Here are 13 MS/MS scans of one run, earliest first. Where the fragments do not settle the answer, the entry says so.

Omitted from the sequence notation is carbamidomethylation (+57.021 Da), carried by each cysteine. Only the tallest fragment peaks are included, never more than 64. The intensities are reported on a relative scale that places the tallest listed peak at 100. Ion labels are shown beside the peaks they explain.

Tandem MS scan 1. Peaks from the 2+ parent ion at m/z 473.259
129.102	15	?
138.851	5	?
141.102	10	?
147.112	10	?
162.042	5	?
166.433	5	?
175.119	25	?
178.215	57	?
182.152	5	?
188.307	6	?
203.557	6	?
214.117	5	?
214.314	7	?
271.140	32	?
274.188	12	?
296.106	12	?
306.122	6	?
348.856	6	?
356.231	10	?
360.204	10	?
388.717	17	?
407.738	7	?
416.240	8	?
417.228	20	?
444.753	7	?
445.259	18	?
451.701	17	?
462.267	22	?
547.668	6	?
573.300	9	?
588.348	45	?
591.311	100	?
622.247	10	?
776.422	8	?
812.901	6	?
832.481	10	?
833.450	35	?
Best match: unidentified

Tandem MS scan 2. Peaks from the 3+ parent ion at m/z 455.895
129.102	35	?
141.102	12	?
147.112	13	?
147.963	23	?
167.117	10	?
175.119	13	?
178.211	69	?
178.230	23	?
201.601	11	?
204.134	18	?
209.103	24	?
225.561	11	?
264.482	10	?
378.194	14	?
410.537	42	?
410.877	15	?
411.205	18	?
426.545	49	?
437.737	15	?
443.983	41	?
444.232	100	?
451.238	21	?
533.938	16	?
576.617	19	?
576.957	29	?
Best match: no peptide assigned

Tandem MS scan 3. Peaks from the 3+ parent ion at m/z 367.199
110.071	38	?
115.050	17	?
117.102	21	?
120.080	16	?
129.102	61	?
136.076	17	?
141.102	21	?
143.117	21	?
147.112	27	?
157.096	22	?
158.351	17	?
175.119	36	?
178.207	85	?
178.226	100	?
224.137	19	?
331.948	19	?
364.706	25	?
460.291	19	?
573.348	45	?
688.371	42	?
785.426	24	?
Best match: none found

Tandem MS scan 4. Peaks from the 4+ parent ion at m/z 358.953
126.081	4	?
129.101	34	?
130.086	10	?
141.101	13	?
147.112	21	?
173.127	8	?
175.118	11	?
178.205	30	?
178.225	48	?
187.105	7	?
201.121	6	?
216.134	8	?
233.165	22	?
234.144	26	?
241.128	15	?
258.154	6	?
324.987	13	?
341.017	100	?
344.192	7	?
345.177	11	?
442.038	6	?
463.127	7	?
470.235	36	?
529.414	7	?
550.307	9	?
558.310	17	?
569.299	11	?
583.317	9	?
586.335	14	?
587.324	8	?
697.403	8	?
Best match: unassigned

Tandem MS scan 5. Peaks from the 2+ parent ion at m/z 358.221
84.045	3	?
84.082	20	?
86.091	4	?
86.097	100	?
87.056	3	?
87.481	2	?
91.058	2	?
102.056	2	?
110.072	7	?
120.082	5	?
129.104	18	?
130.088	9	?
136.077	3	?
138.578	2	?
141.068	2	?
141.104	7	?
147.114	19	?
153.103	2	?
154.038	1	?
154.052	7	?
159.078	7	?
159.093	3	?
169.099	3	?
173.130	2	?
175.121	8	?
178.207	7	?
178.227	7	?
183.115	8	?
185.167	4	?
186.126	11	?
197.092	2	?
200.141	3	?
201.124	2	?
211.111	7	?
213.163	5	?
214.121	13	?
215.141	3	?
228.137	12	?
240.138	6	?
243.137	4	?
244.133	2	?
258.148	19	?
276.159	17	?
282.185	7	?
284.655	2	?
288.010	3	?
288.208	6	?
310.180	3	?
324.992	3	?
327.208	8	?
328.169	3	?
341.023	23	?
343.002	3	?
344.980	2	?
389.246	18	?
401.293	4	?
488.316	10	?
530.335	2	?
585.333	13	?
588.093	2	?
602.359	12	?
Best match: none found

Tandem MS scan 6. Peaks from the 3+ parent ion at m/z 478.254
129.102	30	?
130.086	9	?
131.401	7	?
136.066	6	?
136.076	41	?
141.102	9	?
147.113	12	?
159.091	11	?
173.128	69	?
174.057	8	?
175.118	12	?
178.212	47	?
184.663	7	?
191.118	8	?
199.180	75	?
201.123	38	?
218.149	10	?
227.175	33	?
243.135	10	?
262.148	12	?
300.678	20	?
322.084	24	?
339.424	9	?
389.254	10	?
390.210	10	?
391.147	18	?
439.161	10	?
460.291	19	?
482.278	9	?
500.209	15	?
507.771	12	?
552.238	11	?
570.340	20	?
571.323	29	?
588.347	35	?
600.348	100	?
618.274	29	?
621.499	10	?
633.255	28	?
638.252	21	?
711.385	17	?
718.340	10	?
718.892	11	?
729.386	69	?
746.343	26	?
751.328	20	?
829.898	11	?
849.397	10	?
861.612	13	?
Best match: none found

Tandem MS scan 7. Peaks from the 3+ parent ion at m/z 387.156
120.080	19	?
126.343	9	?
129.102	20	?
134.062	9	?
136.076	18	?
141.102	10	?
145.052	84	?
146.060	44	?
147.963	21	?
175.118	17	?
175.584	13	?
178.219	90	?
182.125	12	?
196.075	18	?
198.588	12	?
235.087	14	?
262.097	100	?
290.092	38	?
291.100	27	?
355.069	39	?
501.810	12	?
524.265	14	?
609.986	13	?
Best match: none found

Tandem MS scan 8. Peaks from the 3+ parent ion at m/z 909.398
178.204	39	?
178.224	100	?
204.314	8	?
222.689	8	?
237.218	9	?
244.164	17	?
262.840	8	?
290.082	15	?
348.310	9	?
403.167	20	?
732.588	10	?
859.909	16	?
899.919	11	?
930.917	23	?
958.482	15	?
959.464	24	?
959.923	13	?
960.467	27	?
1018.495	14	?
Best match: not identified

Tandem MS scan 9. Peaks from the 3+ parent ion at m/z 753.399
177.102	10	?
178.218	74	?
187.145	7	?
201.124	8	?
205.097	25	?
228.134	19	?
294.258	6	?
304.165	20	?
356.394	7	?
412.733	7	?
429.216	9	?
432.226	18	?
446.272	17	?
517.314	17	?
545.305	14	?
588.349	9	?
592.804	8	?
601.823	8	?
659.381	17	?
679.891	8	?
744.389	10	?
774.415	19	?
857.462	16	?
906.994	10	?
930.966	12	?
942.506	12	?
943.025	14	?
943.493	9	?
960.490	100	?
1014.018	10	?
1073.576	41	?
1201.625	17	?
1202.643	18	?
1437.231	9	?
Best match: none found

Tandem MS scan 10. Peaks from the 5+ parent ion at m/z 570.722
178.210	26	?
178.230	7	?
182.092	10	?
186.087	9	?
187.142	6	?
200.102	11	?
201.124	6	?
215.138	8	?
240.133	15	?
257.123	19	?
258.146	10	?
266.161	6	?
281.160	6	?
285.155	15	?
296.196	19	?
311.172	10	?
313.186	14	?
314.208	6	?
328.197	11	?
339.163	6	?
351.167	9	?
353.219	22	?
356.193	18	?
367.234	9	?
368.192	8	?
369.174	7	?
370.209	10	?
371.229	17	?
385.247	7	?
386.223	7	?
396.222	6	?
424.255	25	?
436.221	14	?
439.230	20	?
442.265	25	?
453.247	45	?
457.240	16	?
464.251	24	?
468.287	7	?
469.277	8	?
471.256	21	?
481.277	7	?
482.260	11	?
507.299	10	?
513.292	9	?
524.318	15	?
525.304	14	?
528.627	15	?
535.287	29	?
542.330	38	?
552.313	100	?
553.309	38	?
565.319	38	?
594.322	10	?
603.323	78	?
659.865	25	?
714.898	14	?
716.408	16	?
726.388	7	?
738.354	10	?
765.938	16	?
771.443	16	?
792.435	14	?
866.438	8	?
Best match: no reliable match

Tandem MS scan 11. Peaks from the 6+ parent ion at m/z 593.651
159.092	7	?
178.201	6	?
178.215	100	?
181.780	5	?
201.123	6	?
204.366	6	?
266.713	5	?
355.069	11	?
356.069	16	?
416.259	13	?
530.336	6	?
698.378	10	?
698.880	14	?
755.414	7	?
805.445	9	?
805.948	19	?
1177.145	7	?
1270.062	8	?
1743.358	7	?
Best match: no peptide assigned

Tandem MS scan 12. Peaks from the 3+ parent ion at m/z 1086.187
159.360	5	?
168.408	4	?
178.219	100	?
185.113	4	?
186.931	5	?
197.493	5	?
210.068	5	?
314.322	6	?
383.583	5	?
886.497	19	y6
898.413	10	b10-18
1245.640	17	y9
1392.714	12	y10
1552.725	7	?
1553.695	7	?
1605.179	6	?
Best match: STAGGDSVQICTNPLDTFFPFDPCVLK[+114.0429]R
Estimated confidence: 60%
Other possibilities: none

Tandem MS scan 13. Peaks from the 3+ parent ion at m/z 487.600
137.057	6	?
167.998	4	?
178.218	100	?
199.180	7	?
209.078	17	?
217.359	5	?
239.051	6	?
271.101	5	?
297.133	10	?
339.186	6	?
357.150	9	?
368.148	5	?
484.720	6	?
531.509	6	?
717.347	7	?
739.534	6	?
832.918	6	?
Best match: not identified

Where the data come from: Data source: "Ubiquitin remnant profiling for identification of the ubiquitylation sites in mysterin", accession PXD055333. Sample species: Homo sapiens. Sample details: strain: HEK293T; material: cells; genotype: mysterin RZ finger mutant (H4509A) overexpression; extract: K-ε-GG ubiquitin remnant peptide enrichment. The enzyme used for digestion was trypsin. Precursors were fragmented using HCD; instrument: Orbitrap Fusion Lumos.